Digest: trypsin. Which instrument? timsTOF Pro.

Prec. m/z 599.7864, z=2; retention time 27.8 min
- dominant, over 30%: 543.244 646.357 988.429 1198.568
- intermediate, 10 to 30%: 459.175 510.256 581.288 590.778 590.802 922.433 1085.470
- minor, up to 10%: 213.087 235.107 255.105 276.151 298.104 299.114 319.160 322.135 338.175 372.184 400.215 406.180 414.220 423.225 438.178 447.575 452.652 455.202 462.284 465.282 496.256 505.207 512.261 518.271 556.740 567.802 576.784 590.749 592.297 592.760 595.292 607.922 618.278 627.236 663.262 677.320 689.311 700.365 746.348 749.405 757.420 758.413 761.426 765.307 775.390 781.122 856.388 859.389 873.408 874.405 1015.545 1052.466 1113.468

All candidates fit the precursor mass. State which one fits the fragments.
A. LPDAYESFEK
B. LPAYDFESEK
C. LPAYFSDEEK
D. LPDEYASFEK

(D)
Totals of matched b and y ions: 9 for A, 5 for B, 5 for C and 11 for D.

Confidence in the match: 99%
Fragment ions: parent 1198.57, y9²⁺ 543.24, y8 988.43, y9 1085.47, y5 581.29, y4 510.26, parent-H2O²⁺ 590.78, b5 618.28, y7+i 874.41, y7 873.41, y2 276.15, y3 423.23, y7-NH3 856.39, b6 689.31, b9 1052.47, internal-PDEYAS 663.26